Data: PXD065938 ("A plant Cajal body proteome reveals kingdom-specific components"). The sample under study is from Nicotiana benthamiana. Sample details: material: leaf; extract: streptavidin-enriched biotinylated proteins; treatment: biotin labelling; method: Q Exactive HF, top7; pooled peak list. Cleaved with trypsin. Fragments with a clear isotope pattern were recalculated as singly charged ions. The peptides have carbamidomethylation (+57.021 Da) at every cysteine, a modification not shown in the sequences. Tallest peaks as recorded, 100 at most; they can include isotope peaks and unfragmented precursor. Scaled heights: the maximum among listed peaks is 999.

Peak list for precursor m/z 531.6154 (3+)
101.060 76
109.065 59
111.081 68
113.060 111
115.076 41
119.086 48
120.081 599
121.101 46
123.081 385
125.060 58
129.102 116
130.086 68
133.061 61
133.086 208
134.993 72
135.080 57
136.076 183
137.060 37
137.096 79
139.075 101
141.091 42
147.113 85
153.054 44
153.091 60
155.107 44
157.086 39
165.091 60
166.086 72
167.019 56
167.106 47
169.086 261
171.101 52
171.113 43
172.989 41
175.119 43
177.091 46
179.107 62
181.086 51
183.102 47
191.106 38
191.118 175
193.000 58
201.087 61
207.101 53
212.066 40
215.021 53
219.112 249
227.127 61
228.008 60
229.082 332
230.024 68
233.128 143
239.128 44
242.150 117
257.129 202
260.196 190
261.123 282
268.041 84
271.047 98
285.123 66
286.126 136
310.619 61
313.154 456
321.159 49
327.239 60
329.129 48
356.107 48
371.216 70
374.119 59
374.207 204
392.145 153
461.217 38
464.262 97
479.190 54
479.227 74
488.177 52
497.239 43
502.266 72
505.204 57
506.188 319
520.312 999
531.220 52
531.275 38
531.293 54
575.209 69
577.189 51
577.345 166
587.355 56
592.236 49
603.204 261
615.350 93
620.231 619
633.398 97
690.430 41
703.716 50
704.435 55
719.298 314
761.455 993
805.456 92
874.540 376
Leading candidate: (+26)-SDYNNVIGALPYLK
How sure: strong
Theoretical neutral mass: 1591.8246 Da | Precursor mass error: -0.1 ppm | Explained intensity: 48% | Cleavages seen: 11 of 13 | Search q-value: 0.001
What each peak is: 129.102 = y1-H2O, 130.086 = y1-NH3, 136.076 = imm Y, 147.113 = y1, 171.113 = int. IG, 201.087 = a2, 229.082 = b2, 233.128 = int. PY-CO, 242.150 = int. IGA, 260.196 = y2, 261.123 = int. PY, 374.207 = int. LPY, 392.145 = b3, 488.177 = b4-H2O, 506.188 = b4, 520.312 = y4, 592.236 = a5, 603.204 = b5-NH3, 620.231 = b5, 633.398 = y5, 704.435 = y6, 719.298 = b6, 761.455 = y7, 874.540 = y8